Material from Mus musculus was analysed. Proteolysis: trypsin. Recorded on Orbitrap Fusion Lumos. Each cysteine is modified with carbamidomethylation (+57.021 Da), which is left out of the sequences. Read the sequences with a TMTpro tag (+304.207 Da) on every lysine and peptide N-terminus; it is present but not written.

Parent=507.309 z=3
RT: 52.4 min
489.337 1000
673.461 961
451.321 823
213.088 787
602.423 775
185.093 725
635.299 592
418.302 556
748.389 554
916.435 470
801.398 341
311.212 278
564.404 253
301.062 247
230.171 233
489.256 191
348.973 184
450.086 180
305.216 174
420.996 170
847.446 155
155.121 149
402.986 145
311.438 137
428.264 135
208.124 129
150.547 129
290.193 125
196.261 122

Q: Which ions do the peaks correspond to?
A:
635.299,y(5)
748.389,y(6) +L
847.446,y(7) +V
418.302,b(1) +I
489.337,b(2) +A
602.423,b(3) +I
673.461,b(4) +A
305.216,cleaved tag

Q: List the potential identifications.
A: IAIAVLEETTR (firm, 99%)